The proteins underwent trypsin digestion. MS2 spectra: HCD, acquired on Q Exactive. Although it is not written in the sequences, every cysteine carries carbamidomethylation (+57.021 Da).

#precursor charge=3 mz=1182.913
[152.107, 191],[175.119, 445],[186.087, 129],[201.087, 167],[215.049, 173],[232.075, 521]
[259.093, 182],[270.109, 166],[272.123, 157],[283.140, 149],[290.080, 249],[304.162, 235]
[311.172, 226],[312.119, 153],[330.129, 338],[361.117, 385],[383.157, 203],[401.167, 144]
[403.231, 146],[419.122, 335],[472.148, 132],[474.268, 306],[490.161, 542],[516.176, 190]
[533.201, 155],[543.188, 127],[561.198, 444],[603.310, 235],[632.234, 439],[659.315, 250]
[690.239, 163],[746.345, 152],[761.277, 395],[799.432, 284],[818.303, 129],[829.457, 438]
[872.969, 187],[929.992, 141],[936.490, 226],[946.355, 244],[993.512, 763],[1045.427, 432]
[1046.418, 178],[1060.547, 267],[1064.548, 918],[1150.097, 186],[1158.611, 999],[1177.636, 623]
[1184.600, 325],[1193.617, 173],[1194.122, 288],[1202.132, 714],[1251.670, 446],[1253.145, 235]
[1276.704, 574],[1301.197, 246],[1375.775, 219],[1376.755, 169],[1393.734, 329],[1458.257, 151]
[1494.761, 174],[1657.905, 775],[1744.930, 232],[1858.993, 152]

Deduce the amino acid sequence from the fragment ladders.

Neutral precursor mass: 3545.717 Da, from m/z 1182.913 at charge 3+.

y ions, from the C-terminus, starting at water plus a proton (19.018):
y1 175.119: +156.101 = R
y2 304.162: +129.043 = E
y3 403.231: +99.069 = V
y4 474.268: +71.037 = A
y5 603.310: +129.042 = E
y(n) 799.432: +196.122 = a gap consistent with P + V
y(n) 936.490: +137.058 = H
y(n) 993.512: +57.022 = G
y(n) 1064.548: +71.036 = A
y(n) 1177.636: +113.088 = L/I
y(n) 1276.704: +99.068 = V
y(n) 1375.775: +99.071 = V
y(n) 1657.905: +282.130 = residues not identified by this step
y(n) 1744.930: +87.025 = S
y(n) 1858.993: +114.063 = N
Mass difference, last y ion to MH+: 1687.73 = residues not identified by this step

Starting from a proton (1.007), the b series reads from the N-terminus:
b2 232.075: +231.068 = a gap consistent with A + C(+57.02)
b3 361.117: +129.042 = E
b4 490.161: +129.044 = E
b5 561.198: +71.037 = A
b6 632.234: +71.036 = A
b7 761.277: +129.043 = E
b8 818.303: +57.026 = G
b9 946.355: +128.052 = Q
b10 1045.427: +99.072 = V

Between the cleavages of b 1045.427 and y 1858.993, by the precursor mass: 643.31 = residues not identified by this step

Reading, N- to C-terminus: [gap 231.068]EEAAEGQV[gap 643.31]NS[gap 282.130]VVLAGH[gap 196.122]EAVER (unresolved stretches are given as masses). L = Leu or Ile.

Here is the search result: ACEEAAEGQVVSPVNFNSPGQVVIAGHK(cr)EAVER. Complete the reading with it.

Gap 231.068 -> AC(cam) (231.068)
Gap 643.31 -> VSPVNF (643.333)
Gap 282.130 -> PGQ (282.133)
Gap 196.122 -> K(cr) (196.121)
Its calculated mass is 3545.721 Da, and the precursor gives 3545.717.

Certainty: secure
Peak identities:
y1: 175.119
y2: 304.162
y3: 403.231
y4: 474.268
y5: 603.310
y6: 799.432
y7: 936.490
y8: 993.512
y9: 1064.548
y10: 1177.636
y11: 1276.704
y12: 1375.775
y15: 1657.905
y15^2: 829.457
y16: 1744.930
y16^2: 872.969
y17: 1858.993
y17^2: 929.992
y19^2: 1060.547
y21^2: 1158.611
y22^2: 1202.132
y23^2: 1251.670
y24^2: 1301.197
y26^2: 1393.734
y27^2: 1458.257
b2: 232.075
b3: 361.117
b4: 490.161
b5: 561.198
b6: 632.234
b7: 761.277
b8: 818.303
b9: 946.355
b10: 1045.427
y21-17^2: 1150.097
y22-17^2: 1193.617
b4-18: 472.148
b5-18: 543.188
a5: 533.201
int. GQ: 186.087
int. EA: 201.087
int. EE: 259.093
int. EAA: 272.123
int. PGQ: 283.140
int. CE: 290.080
int. PVN: 311.172
int. EEA-18: 312.119
int. EEA: 330.129
int. EEAA: 401.167
int. CEE: 419.122
int. PVNFNS: 659.315
y22-17^2 M+1: 1194.122